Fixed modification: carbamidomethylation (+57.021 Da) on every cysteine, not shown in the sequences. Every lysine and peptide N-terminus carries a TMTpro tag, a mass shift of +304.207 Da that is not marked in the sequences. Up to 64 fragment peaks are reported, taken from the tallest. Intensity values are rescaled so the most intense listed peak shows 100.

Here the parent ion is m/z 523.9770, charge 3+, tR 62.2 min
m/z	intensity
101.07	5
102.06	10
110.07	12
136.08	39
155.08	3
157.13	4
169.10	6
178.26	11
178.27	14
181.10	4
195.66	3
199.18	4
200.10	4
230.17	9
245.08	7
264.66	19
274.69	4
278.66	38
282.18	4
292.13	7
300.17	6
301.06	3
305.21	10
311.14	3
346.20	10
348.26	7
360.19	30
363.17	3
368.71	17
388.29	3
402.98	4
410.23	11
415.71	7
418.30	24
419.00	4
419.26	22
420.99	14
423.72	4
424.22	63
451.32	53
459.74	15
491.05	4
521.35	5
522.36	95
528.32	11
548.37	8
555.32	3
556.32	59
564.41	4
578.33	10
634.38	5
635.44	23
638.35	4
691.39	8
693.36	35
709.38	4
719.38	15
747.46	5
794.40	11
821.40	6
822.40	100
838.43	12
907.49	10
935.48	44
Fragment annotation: [(102.06, "Imm-E"), (305.21, "whole tag"), (418.30, "b1"), (451.32, "y1"), (522.36, "y2"), (578.33, "b2"), (635.44, "y3"), (693.36, "b3"), (794.40, "a4"), (822.40, "b4"), (907.49, "a5"), (935.48, "b5")]
Leading candidate: ICDELIAK
Probability correct: 0.99
Modifications: only the fixed ones
Calculated monoisotopic mass: 1568.9093 Da
Bond coverage: 7 of 7
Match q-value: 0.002
Observed mass: 1568.909 Da
Order taken from the database: none

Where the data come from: The biological source of the sample is Mus musculus. Experimental condition: material: heart. Proteins were cut into peptides with trypsin. MS2 spectra: HCD, acquired on Orbitrap Fusion Lumos.